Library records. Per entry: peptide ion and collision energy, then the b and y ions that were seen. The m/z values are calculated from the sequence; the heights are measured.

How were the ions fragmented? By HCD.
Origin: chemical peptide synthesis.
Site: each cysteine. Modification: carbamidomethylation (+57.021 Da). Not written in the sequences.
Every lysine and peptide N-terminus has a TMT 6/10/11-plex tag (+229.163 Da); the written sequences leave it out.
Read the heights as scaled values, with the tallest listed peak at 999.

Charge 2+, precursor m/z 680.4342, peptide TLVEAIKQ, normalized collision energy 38
331.218 809 b1
504.334 769 y2
543.370 659 b3
607.400 599 b7++
617.418 370 y3
672.413 999 b4
688.456 410 y4
743.450 829 b5
817.498 490 y5
856.534 420 b6
916.567 320 y6
1029.651 230 y7

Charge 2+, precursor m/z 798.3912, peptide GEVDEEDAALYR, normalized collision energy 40
175.119 719 y1
287.192 170 b1
338.182 120 y2
416.234 430 b2
451.266 60 y3
515.303 280 b3
522.303 80 y4
593.341 999 y5
630.330 609 b4
708.367 120 y6
759.372 310 b5
837.410 90 y7
888.415 110 b6
966.453 300 y8
1003.442 729 b7
1074.479 330 b8
1081.480 80 y9
1145.516 230 b9
1180.548 90 y10
1258.600 50 b10
1309.591 20 y11
1421.663 70 b11

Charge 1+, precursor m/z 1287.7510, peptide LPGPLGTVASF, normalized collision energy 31
343.254 470 b1
440.307 50 b2
497.328 140 b3
707.465 160 b5
764.487 90 b6
791.430 110 y8
848.451 30 y9
865.534 210 b7
945.504 999 y10
964.603 220 b8
1035.640 190 b9
1122.672 110 b10

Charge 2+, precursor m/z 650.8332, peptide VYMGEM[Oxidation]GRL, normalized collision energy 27
132.102 30 y1
288.203 60 y2
329.239 999 b1
345.224 90 y3
492.260 200 y4
492.302 170 b2
585.286 559 b8++
621.302 80 y5
623.342 330 b3
680.364 90 b4
809.406 629 b5
956.442 60 b6
972.428 340 y8

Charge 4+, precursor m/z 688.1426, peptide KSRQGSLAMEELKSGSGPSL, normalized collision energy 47
132.102 290 y1
219.134 400 y2
316.187 609 y3
368.229 140 b6+++
373.208 160 y4
405.924 150 b7+++
415.784 150 b3++
429.603 370 b8+++
473.283 140 b9+++
508.324 60 b5++
516.297 160 b10+++
551.840 310 b6++
559.312 80 b11+++
587.428 200 b1
604.294 30 y7
608.382 669 b7++
643.901 999 b8++
674.460 100 b2
709.421 330 b9++
716.092 110 b13+++
745.103 50 b14+++
764.110 60 b15+++
773.942 450 b10++
793.121 40 b16+++
838.464 430 b11++
873.490 30 b19+++
895.006 100 b12++
961.552 90 y8
1102.673 40 b6

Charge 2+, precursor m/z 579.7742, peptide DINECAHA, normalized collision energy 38
227.114 999 y2
298.151 110 y3
345.197 400 b1
458.182 40 y4
458.281 310 b2
535.250 60 b7++
572.324 500 b3
587.224 10 y5
701.367 649 b4
814.351 10 y7
861.397 759 b5
932.435 400 b6

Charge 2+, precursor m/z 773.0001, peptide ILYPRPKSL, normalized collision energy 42
343.254 999 b1
456.338 729 b2
576.392 50 y3
619.402 490 b3
673.445 899 y4
716.454 659 b4
872.556 70 b5
926.598 240 y6
1089.662 250 y7
1202.746 360 y8

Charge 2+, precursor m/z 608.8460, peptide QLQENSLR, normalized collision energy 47
175.119 999 y1
288.203 140 y2
358.229 919 b1
375.235 210 y3
471.313 549 b2
489.278 240 y4
599.371 400 b3
618.321 50 y5
728.414 230 b4
746.379 60 y6
842.457 170 b5
859.463 90 y7
929.489 50 b6

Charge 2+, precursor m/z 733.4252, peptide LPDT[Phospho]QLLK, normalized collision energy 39
343.254 999 b1
376.276 589 y1
440.307 20 b2
489.360 320 y2
555.334 240 b3
602.444 170 y3
730.502 140 y4
911.516 30 y5
1123.596 40 y7

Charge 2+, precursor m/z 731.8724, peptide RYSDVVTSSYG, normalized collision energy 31
239.103 612 y2
326.135 112 y3
386.271 50 b1
413.167 50 y4
425.735 175 b5++
475.269 425 b6++
514.214 75 y5
525.793 462 b7++
569.309 599 b8++
612.825 999 b9++
694.356 350 b10++
751.394 325 b4
850.462 162 b5
949.530 275 b6
1050.578 137 b7
1137.610 87 b8
1224.642 262 b9

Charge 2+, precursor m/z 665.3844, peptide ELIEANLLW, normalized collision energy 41
205.097 170 y1
318.181 60 y2
359.213 220 b1
472.297 490 b2
585.381 519 b3
714.424 939 b4
785.461 839 b5
899.504 999 b6
1012.588 80 b7

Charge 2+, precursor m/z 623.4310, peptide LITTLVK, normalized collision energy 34
343.254 999 b1
376.276 709 y1
456.338 759 b2
475.344 430 y2
557.386 310 b3
588.428 310 y3
658.434 320 b4
689.476 430 y4
771.518 410 b5
790.524 969 y5
870.586 330 b6
903.608 739 y6

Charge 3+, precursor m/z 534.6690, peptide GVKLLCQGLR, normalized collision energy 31
175.119 719 y1
287.192 40 b1
345.224 40 y3
372.263 190 b3++
386.260 40 b2
428.805 290 b4++
485.347 539 b5++
565.362 280 b6++
608.873 150 y8++
629.391 410 b7++
633.314 120 y5
657.902 999 b8++
658.408 659 y9++
714.444 659 b9++
746.398 120 y6
859.482 100 y7

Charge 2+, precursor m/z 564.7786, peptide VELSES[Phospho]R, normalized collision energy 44
175.119 569 y1
329.239 390 b1
458.281 999 b2
571.365 509 b3
658.397 270 b4
787.440 60 b5